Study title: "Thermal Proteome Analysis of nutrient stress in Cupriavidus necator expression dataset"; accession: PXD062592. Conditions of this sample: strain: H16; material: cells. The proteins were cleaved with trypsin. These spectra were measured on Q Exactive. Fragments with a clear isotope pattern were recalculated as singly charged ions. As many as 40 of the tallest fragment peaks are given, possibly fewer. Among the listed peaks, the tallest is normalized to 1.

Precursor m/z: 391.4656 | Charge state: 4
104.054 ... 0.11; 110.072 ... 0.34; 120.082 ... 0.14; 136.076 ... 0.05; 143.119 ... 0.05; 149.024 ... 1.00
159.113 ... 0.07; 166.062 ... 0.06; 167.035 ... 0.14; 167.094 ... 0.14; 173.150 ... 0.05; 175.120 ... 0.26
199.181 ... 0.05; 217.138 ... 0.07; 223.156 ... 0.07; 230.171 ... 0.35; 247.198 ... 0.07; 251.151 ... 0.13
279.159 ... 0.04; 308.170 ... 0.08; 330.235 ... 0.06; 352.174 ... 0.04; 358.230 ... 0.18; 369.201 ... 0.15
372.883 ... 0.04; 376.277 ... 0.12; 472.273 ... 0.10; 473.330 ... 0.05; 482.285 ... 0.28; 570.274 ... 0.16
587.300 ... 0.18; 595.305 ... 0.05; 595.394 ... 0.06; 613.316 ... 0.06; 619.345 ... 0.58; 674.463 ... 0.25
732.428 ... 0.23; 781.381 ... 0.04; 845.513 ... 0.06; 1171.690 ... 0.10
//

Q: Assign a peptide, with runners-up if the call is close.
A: [TMT6plex]-QNDMILHLH[Carbamidomethyl]R
P(correct): 90%
Could also be: n/a

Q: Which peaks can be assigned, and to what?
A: 175.120 is y1 +R | 369.201 is y2 +H[Carbamidomethyl] | 482.285 is y3 +L | 619.345 is y4 +H | 732.428 is y5 +L | 845.513 is y6 +I | 358.230 is b1 +[TMT6plex]-Q | 472.273 is b2 +N | 587.300 is b3 +D | 352.174 is y2-NH3 | 570.274 is b3-NH3 | 330.235 is a1 | 223.156 is int(LH-CO) | 251.151 is int(LH) | 308.170 is int(LH[Carbamidomethyl]) | 104.054 is imm(M) | 110.072 is imm(H) | 230.171 is whole tag

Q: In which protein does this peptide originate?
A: Ribulose bisphosphate carboxylase large chain, chromosomal (cbbL1, Q0K1E0), residues 288 to 297 (shared; other genes: 1).